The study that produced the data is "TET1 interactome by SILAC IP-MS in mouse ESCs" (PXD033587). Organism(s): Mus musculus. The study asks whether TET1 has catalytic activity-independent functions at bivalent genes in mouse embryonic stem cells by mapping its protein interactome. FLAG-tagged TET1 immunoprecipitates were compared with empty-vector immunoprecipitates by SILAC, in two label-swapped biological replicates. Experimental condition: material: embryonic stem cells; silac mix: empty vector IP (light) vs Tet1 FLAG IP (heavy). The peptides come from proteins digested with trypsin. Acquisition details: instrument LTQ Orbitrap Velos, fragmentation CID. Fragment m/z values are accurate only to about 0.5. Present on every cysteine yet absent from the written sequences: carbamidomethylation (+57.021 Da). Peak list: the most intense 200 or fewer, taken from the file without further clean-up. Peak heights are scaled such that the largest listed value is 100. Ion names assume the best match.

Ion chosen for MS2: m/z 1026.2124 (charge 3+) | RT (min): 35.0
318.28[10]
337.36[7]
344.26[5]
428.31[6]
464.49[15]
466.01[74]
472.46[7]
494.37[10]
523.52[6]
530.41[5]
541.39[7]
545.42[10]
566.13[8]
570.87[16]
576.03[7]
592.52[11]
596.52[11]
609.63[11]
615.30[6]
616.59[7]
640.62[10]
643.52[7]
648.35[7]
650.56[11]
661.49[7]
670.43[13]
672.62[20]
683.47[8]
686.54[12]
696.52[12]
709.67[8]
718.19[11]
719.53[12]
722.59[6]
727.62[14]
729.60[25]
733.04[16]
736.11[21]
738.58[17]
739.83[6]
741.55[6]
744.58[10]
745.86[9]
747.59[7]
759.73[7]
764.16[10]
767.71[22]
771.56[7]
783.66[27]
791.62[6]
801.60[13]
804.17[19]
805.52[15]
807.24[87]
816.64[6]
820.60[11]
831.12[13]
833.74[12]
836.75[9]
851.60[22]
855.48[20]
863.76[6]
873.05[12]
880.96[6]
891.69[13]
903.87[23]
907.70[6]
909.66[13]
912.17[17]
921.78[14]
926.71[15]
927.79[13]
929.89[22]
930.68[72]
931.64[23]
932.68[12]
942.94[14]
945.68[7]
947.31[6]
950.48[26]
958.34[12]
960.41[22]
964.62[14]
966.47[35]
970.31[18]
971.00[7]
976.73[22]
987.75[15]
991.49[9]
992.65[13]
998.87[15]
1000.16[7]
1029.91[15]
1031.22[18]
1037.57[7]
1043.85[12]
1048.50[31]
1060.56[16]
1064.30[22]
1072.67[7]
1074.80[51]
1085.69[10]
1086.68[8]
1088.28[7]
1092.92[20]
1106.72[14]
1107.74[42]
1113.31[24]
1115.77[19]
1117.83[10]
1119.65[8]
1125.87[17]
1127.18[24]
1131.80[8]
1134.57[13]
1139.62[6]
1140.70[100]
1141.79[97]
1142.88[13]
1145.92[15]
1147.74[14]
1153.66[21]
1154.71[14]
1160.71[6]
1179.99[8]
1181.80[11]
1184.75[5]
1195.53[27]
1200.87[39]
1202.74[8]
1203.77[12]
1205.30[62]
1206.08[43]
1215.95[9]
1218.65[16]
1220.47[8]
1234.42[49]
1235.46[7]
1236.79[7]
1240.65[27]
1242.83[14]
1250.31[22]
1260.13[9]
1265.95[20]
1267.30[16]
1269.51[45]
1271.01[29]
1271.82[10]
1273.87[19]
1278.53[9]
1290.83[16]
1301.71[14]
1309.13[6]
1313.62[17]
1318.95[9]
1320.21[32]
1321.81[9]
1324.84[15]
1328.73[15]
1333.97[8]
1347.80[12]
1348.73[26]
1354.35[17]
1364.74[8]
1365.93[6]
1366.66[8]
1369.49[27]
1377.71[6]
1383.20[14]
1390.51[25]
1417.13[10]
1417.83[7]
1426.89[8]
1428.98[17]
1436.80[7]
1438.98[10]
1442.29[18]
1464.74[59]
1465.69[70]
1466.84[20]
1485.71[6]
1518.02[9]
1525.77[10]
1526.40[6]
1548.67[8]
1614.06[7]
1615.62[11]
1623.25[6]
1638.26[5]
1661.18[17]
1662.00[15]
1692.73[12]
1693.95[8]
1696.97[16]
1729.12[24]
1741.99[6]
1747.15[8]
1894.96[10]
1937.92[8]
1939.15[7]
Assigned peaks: 930.68 [y7], 466.01 [y7²⁺], 1140.70 [y9 +PL], 1269.51 [y10 +E], 807.24 [y13²⁺ +PVF], 1218.65 [b10], 683.47 [b11²⁺ +F], 1464.74 [b12 +V], 733.04 [b12²⁺], 831.12 [b14²⁺ +PV], 1390.51 [b23²⁺], 428.31 [y3-NH3], 931.64 [y7 isotope]
First choice: YAQDEHLITFFVPVFEPLPPQYFIR[Label:13C(6)15N(4)] [0.90]
Molecular formula: C145[13C]6H212N28[15N]4O37
Calculated mass: 3075.5774 Da
Explained intensity: 17%
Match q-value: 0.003
Protein: U5 small nuclear ribonucleoprotein 200 kDa helicase (Snrnp200, Q6P4T2)
Residues: 1245-1269
Precursor neutral mass: 3075.615 Da
Residues the ladder does not order: Y1-F10, P13-V14, P17-L18, P19-F23, I24-R25